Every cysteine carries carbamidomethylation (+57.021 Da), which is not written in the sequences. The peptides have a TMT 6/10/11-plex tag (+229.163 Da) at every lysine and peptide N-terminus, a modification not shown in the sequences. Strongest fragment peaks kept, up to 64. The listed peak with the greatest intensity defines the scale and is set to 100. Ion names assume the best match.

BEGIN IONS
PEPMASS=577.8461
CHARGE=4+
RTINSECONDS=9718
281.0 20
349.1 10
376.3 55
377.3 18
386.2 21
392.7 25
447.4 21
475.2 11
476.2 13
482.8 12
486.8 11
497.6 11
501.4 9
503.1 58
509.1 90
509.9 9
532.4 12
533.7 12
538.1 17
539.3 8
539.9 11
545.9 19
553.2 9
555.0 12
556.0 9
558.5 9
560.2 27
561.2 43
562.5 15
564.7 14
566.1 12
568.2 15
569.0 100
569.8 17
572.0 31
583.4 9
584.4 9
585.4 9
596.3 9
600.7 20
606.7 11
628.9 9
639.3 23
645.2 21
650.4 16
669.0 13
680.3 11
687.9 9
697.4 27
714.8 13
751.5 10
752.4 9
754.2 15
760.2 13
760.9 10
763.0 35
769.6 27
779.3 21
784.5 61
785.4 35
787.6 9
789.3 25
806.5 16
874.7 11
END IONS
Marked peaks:
376.3  y(1)
377.3  y(1) iso1
447.4  y(2)
555.0  b(8)(2+)
561.2  y(3)
600.7  y(9)(2+)
650.4  y(10)(2+)
669.0  b(10)(2+)
697.4  b(4)
763.0  y(12)(2+)
769.6  b(12)(2+)
784.5  b(5)
785.4  b(5) iso1
806.5  y(13)(2+)
874.7  b(14)(2+)
Peptide call: LQLLSPQVDINSPINAK
Assignment confidence: 99%
Elemental formula: C98[13C]8H180N24[15N]2O30
Explained intensity: 32%
Protein match: Protein furry homolog-like (FRYL, O94915)
Residues: 833-849
Protein's organism: Homo sapiens
Precursor neutral mass: 2307.355 Da
Residues whose order the peaks leave open: L1-L4, P6-Q7, D9-I10, N11-S12, P13-I14

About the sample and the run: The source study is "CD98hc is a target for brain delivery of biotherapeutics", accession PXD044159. Sample from Homo sapiens. Digestion of the proteins employed trypsin. Instrument: Orbitrap Fusion; fragmentation: CID. Fragment tolerance: 0.5 m/z.